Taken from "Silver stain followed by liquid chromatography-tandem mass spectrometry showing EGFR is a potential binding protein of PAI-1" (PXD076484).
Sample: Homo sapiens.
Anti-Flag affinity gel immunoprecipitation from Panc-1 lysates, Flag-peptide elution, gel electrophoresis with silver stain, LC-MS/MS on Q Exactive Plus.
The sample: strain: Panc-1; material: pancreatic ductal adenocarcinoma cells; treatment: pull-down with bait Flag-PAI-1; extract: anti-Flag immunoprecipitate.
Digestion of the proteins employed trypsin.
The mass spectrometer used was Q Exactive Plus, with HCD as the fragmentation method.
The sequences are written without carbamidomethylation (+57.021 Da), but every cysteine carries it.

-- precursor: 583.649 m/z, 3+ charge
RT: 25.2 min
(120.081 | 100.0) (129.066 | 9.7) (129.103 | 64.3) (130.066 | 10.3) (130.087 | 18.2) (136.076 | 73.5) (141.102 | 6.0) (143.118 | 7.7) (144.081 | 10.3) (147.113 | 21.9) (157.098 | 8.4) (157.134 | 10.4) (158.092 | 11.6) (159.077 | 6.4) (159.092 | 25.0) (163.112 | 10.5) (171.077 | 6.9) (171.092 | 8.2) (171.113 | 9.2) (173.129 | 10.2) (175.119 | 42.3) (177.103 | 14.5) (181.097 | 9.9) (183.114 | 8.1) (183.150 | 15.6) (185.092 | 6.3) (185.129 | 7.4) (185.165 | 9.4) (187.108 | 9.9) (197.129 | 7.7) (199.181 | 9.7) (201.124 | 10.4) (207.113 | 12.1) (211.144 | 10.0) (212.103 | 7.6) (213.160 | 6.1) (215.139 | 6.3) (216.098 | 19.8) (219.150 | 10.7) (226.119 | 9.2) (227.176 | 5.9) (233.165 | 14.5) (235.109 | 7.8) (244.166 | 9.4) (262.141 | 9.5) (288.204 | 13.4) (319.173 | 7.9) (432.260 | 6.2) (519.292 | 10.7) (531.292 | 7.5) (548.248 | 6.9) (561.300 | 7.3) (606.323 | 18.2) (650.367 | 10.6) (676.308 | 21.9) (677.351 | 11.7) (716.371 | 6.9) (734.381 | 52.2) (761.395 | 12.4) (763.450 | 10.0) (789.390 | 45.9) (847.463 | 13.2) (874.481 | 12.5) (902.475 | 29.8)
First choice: [Delta:H(2)C(2)]-YRSDGALLLGASSLSGR (confidence 0.75) or something unlisted (confidence 0.25)
Observed mass: 1747.925 Da
Fragment assignments:
m/z 136.076: immonium Y
m/z 158.092: y(1)-NH3
m/z 175.119: y(1)
m/z 216.098: internal GAS
m/z 319.173: y(3)
m/z 432.260: y(4)
m/z 519.292: y(5)
m/z 548.248: b(4)
m/z 606.323: y(6)
m/z 676.308: b(6)
m/z 716.371: y(8)-H2O
m/z 734.381: y(8)
m/z 761.395: a(7)
m/z 789.390: b(7)
m/z 847.463: y(9)
m/z 874.481: a(8)
m/z 902.475: b(8)